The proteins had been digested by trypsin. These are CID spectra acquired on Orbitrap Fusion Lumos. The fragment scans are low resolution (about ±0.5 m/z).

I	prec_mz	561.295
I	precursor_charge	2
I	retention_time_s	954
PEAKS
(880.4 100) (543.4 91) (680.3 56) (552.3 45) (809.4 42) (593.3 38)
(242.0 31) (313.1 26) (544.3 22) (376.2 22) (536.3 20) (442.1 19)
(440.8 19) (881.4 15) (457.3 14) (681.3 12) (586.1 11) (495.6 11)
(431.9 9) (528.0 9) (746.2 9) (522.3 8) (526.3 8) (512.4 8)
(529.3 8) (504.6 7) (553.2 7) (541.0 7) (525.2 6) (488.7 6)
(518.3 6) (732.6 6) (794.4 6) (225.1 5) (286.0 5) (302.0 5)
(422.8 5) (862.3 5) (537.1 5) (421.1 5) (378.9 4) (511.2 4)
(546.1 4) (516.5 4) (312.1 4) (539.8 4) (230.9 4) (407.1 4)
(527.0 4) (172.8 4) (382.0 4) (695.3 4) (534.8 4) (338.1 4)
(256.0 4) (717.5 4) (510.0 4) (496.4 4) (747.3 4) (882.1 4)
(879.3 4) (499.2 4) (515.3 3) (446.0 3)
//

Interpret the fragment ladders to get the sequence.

Since the precursor at m/z 561.295 has charge 2+, its neutral mass is 1120.575 Da.

y series read C-terminus first; origin at water plus a proton (19.018):
y1 376.2: +357.2 = K(+229.16)
y2 536.3: +160.1 = C(+57.02)
y3 593.3: +57.0 = G
y4 680.3: +87.0 = S
y5 809.4: +129.1 = E
y6 880.4: +71.0 = A
Delta (MH+ - last y): 241.2 = maybe L/I + Q; order not shown

b series, read from the N-terminus, starting from a proton (1.007):
b2 242.0: +241.0 = maybe L/I + Q; order not shown
b3 313.1: +71.1 = A
b4 442.1: +129.0 = E
b6 586.1: +144.0 = maybe G + S; order not shown
b7 746.2: +160.1 = C(+57.02)
Final b -> MH+ less water: 357.4 = K(+229.16)

Together the steps give <gap 241.0>AESGC[Carbamidomethyl]K[TMT6plex], with each open stretch written as its mass.

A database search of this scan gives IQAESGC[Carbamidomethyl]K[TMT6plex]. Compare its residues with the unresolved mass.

- IQ: calculated 241.143, observed 241.0
Its calculated mass is 1120.575 Da, and the precursor gives 1120.575.

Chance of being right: 99%
Assigned peaks:
880.4: y6
680.3: y4
552.3: parent-H2O²⁺
809.4: y5
593.3: y3
242.0: b2
313.1: b3
376.2: y1
536.3: y2
442.1: b4
440.8: y6²⁺
881.4: y6 M+1
681.3: y4 M+1
586.1: b6
431.9: y6-H2O²⁺
746.2: b7
518.3: y2-H2O
225.1: b2-NH3
862.3: y6-H2O
511.2: b5-H2O
747.3: b7 M+1